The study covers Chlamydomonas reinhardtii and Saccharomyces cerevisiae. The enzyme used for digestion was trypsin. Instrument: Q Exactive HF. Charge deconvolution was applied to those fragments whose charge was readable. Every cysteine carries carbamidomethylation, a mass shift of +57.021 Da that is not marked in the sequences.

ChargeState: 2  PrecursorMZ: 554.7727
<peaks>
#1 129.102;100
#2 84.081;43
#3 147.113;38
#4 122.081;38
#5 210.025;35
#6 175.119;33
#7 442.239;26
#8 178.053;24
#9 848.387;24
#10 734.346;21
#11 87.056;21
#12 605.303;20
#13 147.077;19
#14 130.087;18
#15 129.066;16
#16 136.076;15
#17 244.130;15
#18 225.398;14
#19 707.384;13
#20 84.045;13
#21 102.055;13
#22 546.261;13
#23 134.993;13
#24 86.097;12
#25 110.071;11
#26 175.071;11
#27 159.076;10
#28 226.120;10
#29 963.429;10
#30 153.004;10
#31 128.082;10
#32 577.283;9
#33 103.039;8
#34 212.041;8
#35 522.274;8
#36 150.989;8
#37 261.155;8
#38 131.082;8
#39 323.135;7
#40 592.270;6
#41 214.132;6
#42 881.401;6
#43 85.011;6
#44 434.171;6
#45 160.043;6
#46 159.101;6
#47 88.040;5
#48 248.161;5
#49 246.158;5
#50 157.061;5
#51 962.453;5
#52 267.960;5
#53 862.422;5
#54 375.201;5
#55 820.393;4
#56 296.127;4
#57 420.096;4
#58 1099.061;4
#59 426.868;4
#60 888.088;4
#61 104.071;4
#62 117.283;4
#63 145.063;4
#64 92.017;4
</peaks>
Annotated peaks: E-H2O immonium 84.045, K-NH3 immonium 84.081, L/I immonium 86.097, N immonium 87.056, D immonium 88.040, E immonium 102.055, y(1)-H2O 129.102, y(1)-NH3 130.087, Y immonium 136.076, y(1) 147.113, b(2) 214.132, y(2)-NH3 244.130, y(2) 261.155, y(3) 375.201, b(4) 442.239, parent-NH3++ 546.261, b(5) 605.303, b(6) 734.346, a(7) 820.393, b(7) 848.387
Putative IDs:
1. GRIDYENNK (very strong)
Mods: none
Precursor mass error: -0.0 ppm
Explained intensity: 49%
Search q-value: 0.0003
Observed mass: 1107.531 Da
Residues whose order the peaks leave open: G1-R2, I3-D4